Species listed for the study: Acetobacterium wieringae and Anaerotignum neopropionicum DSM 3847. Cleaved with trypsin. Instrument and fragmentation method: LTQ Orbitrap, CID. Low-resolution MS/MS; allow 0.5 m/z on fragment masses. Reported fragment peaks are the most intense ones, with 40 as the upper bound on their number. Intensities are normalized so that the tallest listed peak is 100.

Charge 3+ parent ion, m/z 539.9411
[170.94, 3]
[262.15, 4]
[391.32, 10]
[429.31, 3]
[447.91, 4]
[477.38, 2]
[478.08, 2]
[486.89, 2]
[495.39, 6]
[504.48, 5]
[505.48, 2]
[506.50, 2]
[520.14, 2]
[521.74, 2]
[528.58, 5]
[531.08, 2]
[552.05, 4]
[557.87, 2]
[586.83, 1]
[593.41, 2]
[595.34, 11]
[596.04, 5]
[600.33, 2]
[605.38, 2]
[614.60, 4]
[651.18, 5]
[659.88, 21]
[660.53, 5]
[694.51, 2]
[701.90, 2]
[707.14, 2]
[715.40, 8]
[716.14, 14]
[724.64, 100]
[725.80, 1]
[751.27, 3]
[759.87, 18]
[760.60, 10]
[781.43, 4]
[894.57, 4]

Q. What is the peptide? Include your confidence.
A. VAEESIKENNLESR, 99%

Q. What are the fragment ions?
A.
- y2, 262.15
- y3, 391.32
- y4, 504.48
- y8++, 495.39
- y9++, 552.05
- y10++, 595.34
- y11++, 659.88
- y12++, 724.64
- y13++, 759.87
- b4, 429.31
- b10++, 557.87
- b11++, 614.60
- y6-NH3 or y12-H2O++, 715.40
- y4 isotope, 505.48

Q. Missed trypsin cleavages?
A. Missed sites: 1, after K7.

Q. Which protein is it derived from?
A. Multifunctional cyclase-dehydratase-3-O-methyl transferase TcmN (tcmN_2, A0A136WCP6, Anaerotignum neopropionicum), residues 208 to 221.

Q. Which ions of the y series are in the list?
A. y2, y3, y4, y8, y9, y10, y11, y12 and y13.